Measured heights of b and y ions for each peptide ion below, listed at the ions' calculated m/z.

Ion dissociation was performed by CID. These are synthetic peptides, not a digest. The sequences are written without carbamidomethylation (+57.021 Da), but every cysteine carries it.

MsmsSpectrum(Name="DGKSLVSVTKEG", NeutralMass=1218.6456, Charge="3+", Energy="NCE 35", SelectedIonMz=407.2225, mzs=np.array([572.814, 434.225, 310.666, 620.325, 301.151, 600.335, 344.187, 533.293, 393.721, 501.267, 267.150, 444.245, 687.367, 333.177, 360.200, 552.817, 508.293, 173.056, 524.306, 217.616, 388.183, 786.436]), intensities=np.array([100.0, 82.0, 77.0, 61.0, 58.0, 56.0, 26.0, 23.0, 20.0, 20.0, 17.0, 12.0, 12.0, 9.0, 8.0, 6.0, 4.0, 3.0, 2.0, 1.0, 1.0, 1.0]), annotation=["b(11)^2+", "y(4)", "y(6)^2+", "y(6)", "b(3)", "b(6)", "b(7)^2+", "y(5)", "b(8)^2+", "b(5)", "y(5)^2+", "b(9)^2+", "b(7)", "y(3)", "y(7)^2+", "y(11)^2+", "b(10)^2+", "b(2)", "y(10)^2+", "y(4)^2+", "b(4)", "b(8)"])

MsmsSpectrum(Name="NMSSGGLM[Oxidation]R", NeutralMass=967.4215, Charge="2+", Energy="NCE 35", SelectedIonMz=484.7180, mzs=np.array([723.345, 246.091, 636.313, 549.281, 333.123, 420.155, 427.697, 492.260, 246.634, 322.154, 175.119, 435.238, 477.176, 647.282, 794.317, 362.176]), intensities=np.array([100.0, 34.0, 26.0, 15.0, 8.0, 5.0, 5.0, 5.0, 4.0, 3.0, 2.0, 2.0, 2.0, 2.0, 2.0, 1.0]), annotation=["y(7)", "b(2)", "y(6)", "y(5)", "b(3)", "b(4)", "y(8)^2+", "y(4)", "y(4)^2+", "y(2)", "y(1)", "y(3)", "b(5)", "b(7)", "b(8)", "y(7)^2+"])

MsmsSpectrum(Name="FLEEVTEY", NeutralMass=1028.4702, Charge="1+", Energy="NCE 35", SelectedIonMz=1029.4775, mzs=np.array([848.404, 618.313, 719.361, 519.245, 390.202, 640.282, 769.325, 511.240, 412.171, 882.409]), intensities=np.array([100.0, 40.0, 31.0, 17.0, 6.0, 4.0, 4.0, 3.0, 2.0, 1.0]), annotation=["b(7)", "b(5)", "b(6)", "b(4)", "b(3)", "y(5)", "y(6)", "y(4)", "y(3)", "y(7)"])

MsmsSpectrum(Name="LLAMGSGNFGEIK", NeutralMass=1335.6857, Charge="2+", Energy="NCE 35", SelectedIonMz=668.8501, mzs=np.array([908.447, 1110.525, 555.766, 1039.488, 298.213, 851.426, 764.394, 227.175, 612.308, 1077.503, 429.253, 446.261, 1190.587, 573.307, 260.197, 520.247, 593.329, 707.372, 891.439, 486.274, 389.239, 630.328, 744.371, 948.461, 354.190, 454.727]), intensities=np.array([100.0, 60.0, 48.0, 42.0, 29.0, 28.0, 27.0, 21.0, 13.0, 12.0, 11.0, 10.0, 9.0, 8.0, 7.0, 7.0, 7.0, 7.0, 7.0, 6.0, 4.0, 3.0, 3.0, 3.0, 2.0, 2.0]), annotation=["y(9)", "y(11)", "y(11)^2+", "y(10)", "b(3)", "y(8)", "y(7)", "b(2)", "y(12)^2+", "b(11)", "b(4)", "y(4)", "b(12)", "b(6)", "y(2)", "y(10)^2+", "y(5)", "y(6)", "b(9)", "b(5)", "y(3)", "b(7)", "b(8)", "b(10)", "y(6)^2+", "y(9)^2+"])

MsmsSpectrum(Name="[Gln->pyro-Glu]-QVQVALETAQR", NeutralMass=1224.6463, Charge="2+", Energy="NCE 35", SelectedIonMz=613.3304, mzs=np.array([604.305, 509.272, 475.262, 717.389, 438.235, 788.426, 751.398, 339.166, 374.215, 622.356, 303.178, 852.446, 508.280, 923.483, 887.495, 359.198, 175.119, 211.108, 1051.542]), intensities=np.array([100.0, 67.0, 33.0, 33.0, 32.0, 32.0, 21.0, 19.0, 15.0, 15.0, 12.0, 12.0, 9.0, 7.0, 5.0, 4.0, 1.0, 1.0, 1.0]), annotation=["y(5)", "b(5)", "y(4)", "y(6)", "b(4)", "y(7)", "b(7)", "b(3)", "y(3)", "b(6)", "y(2)", "b(8)", "y(9)^2+", "b(9)", "y(8)", "y(6)^2+", "y(1)", "b(2)", "b(10)"])

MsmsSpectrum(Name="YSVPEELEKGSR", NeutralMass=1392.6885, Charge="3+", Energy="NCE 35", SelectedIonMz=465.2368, mzs=np.array([522.770, 572.304, 615.820, 251.103, 350.171, 409.722, 447.224, 224.137]), intensities=np.array([100.0, 45.0, 27.0, 15.0, 3.0, 2.0, 2.0, 1.0]), annotation=["y(9)^2+", "y(10)^2+", "y(11)^2+", "b(2)", "b(3)", "y(7)^2+", "b(4)", "y(4)^2+"])